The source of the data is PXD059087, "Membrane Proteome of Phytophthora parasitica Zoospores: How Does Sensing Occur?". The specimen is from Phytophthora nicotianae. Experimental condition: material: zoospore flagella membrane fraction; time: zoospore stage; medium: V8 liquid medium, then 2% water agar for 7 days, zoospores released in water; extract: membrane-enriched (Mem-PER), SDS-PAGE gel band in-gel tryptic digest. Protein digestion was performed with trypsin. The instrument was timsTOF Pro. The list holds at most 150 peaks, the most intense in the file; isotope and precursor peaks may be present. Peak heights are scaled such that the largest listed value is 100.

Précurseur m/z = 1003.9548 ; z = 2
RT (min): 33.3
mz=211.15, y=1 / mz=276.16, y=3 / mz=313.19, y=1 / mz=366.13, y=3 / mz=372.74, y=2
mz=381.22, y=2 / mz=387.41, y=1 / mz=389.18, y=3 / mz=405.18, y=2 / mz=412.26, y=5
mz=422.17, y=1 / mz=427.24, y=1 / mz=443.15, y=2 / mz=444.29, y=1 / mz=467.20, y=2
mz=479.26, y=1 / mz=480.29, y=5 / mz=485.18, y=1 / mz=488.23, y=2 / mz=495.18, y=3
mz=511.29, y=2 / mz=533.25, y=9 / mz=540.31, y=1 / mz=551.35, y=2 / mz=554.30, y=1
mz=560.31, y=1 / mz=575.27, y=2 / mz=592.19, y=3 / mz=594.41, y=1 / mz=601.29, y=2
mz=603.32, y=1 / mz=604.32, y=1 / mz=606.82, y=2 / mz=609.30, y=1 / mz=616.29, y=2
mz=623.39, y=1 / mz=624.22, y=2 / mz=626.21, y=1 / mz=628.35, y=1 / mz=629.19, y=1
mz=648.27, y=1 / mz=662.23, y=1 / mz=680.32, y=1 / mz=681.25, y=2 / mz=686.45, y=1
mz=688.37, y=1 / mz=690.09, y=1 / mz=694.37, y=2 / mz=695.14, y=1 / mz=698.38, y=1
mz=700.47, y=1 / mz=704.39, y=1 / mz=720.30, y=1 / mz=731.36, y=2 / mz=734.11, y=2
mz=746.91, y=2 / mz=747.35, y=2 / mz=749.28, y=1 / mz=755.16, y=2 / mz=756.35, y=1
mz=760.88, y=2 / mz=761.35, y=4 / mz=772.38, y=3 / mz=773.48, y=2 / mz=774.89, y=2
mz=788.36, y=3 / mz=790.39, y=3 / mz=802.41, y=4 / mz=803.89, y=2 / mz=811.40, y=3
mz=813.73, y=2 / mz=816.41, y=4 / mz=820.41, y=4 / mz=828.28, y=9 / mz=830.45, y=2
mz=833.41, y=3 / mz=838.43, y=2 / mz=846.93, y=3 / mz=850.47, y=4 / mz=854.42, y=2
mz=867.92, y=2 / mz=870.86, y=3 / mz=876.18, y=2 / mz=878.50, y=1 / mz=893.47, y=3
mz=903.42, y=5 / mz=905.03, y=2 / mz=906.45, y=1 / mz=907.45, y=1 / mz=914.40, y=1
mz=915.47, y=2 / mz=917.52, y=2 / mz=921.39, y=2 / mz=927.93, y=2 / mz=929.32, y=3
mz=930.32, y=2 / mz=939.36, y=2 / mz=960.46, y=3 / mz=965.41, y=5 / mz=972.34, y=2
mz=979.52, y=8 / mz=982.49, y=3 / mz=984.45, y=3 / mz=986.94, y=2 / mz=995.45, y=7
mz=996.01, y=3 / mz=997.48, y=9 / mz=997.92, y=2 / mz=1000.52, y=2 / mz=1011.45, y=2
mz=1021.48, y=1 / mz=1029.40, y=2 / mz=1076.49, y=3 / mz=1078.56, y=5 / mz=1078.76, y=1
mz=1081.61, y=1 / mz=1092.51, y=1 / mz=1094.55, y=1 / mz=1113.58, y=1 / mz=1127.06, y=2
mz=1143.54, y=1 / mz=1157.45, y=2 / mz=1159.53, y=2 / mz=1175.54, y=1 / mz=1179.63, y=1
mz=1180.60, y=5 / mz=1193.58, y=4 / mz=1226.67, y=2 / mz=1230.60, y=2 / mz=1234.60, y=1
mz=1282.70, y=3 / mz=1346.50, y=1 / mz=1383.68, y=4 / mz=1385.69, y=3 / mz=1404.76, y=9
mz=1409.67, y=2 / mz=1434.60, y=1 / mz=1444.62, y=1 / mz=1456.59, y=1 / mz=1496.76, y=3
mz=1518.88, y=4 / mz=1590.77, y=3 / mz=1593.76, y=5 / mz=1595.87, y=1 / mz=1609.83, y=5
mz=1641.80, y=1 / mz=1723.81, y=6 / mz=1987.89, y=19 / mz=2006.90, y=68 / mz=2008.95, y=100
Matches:
1) SDYEEGM[Oxidation]TVEDALAFSVK (confidence 0.90)
Bonds covered: 10 of 17
Fragment annotation: 480.29 = y4, 850.47 = y8, 979.52 = y9, 1078.56 = y10, 1179.63 = y11, 1383.68 = y13, 1641.80 = y15, 366.13 = b3, 495.18 = b4, 624.22 = b5, 681.25 = b6, 828.28 = b7, 929.32 = b8, 1157.45 = b10, 1456.59 = b13, 995.45 = p-NH3++, 2006.90 = p, 930.32 = b8 13C